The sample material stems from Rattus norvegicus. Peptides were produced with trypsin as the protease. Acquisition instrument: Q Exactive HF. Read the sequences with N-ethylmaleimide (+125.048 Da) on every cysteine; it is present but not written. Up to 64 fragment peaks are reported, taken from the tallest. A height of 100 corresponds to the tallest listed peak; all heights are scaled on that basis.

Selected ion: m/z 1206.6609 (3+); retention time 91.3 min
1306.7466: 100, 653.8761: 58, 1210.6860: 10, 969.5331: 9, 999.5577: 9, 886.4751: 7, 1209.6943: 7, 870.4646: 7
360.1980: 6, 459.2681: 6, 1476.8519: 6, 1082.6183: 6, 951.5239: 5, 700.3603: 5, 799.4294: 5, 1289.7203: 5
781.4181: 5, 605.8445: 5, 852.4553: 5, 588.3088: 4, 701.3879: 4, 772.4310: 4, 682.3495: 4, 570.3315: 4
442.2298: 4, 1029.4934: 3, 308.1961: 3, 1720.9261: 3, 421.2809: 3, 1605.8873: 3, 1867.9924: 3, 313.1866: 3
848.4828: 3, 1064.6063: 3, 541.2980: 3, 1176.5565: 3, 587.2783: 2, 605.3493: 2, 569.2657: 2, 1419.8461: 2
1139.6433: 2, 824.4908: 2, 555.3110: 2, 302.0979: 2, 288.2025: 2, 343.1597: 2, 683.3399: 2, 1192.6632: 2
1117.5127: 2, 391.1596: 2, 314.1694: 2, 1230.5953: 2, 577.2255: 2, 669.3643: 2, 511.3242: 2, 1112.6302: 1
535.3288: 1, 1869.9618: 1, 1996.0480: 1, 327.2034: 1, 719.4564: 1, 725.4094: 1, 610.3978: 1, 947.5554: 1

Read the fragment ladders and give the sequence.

The precursor sits at m/z 1206.6609 with charge 3+, so the neutral mass is 3616.961 Da.

y ions, from the C-terminus, starting at water plus a proton (19.018):
y 360.1980: +341.1802 = residues not identified by this step
y 459.2681: +99.0701 = V
y 588.3088: +129.0407 = E
y 701.3879: +113.0791 = L/I
y 772.4310: +71.0431 = A
y 886.4751: +114.0441 = N
y 999.5577: +113.0826 = L/I
y 1112.6302: +113.0725 = L/I
y 1209.6943: +97.0641 = P
y 1306.7466: +97.0523 = P
y 1419.8461: +113.0995 = L/I
y 1476.8519: +57.0058 = G
y 1605.8873: +129.0354 = E
y 1720.9261: +115.0388 = D
y 1867.9924: +147.0663 = F
y 1996.0480: +128.0556 = Q
Remainder from the last y ion to MH+: 1621.92 = residues not identified by this step

b ladder (N-terminus first), start = proton (1.007):
b 587.2783: +586.2710 = residues not identified by this step
b 700.3603: +113.0820 = L/I
b 799.4294: +99.0691 = V
b 870.4646: +71.0352 = A
b 969.5331: +99.0685 = V
b 1082.6183: +113.0852 = L/I
b 1139.6433: +57.0250 = G
b 1210.6860: +71.0427 = A

Between the cleavages of b 1210.6860 and y 1996.0480, by the precursor mass: 412.24 = residues not identified by this step

Partial sequence: <gap 586.2710>LVAVLGA<gap 412.24>QFDEGLPPLLNALEV<gap 341.1802>. Read L as L or I.

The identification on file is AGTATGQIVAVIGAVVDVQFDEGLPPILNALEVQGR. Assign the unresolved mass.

Gap 586.2710 -> AGTATGQ (586.271)
Gap 412.24 -> VVDV (412.232)
Gap 341.1802 -> QGR (341.181)
Its calculated mass is 3616.946 Da, and the precursor gives 3616.961.

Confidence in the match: 0.99
Peak identities: 360.1980 is y3, 459.2681 is y4, 588.3088 is y5, 701.3879 is y6, 772.4310 is y7, 886.4751 is y8, 999.5577 is y9, 1112.6302 is y10, 1209.6943 is y11, 605.3493 is y11^2, 1306.7466 is y12, 653.8761 is y12^2, 1419.8461 is y13, 1476.8519 is y14, 1605.8873 is y15, 1720.9261 is y16, 1867.9924 is y17, 1996.0480 is y18, 587.2783 is b7, 700.3603 is b8, 799.4294 is b9, 870.4646 is b10, 969.5331 is b11, 1082.6183 is b12, 1139.6433 is b13, 1210.6860 is b14, 1289.7203 is y12-NH3, 569.2657 is b7-H2O, 682.3495 is b8-H2O, 683.3399 is b8-NH3, 781.4181 is b9-H2O, 852.4553 is b10-H2O, 951.5239 is b11-H2O, 1064.6063 is b12-H2O, 1192.6632 is b14-H2O, 302.0979 is int DEG, 308.1961 is int LPP, 314.1694 is int VVD, 327.2034 is int GAVV, 343.1597 is int DVQ, 391.1596 is int QFD, 421.2809 is int LPPI, 442.2298 is int VDVQ